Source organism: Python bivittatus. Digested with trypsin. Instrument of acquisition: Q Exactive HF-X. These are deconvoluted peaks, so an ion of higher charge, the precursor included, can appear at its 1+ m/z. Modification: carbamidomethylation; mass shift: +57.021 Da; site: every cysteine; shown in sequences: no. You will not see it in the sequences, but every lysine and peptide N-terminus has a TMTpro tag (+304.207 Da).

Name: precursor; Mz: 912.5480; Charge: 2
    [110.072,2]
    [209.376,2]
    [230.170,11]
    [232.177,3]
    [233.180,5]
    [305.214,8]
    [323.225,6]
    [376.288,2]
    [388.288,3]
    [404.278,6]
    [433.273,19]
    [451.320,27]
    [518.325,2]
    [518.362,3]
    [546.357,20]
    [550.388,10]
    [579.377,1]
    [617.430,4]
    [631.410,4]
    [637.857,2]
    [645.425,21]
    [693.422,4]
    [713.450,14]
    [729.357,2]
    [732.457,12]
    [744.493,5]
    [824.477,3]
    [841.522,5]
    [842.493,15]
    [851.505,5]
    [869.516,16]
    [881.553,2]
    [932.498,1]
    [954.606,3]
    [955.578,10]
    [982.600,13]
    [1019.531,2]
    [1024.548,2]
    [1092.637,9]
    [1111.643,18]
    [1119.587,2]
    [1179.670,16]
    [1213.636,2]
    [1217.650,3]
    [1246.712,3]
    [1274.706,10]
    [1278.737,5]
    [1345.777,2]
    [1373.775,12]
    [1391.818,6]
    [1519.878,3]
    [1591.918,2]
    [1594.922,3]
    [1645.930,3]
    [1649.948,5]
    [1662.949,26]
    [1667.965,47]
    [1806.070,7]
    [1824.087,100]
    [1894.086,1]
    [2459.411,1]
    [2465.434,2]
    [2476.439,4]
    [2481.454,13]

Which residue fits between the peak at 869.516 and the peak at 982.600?
They sit 113.084 apart, and that matches leucine or isoleucine (L/I) (residue mass 113.084).

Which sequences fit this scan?
QLVSHIEYVK
Confidence: 99%
Lower-ranked matches: none

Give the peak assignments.
- imm H, 110.07
- tag ion, 305.21
- b1, 433.27
- y1, 451.32
- a2, 518.36
- b2, 546.36
- y2, 550.39
- a3, 617.43
- b8^2+, 637.86
- b3, 645.43
- y3, 713.45
- b4, 732.46
- y4-H2O, 824.48
- a5, 841.52
- y4, 842.49
- b5-H2O, 851.51
- b5, 869.52
- a6, 954.61
- y5, 955.58
- b6, 982.60
- y6, 1092.64
- b7, 1111.64
- y7, 1179.67
- a8, 1246.71
- b8, 1274.71
- y8, 1278.74
- a9, 1345.78
- b9, 1373.78
- y9, 1391.82
- parent, 1824.09

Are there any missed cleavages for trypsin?
None.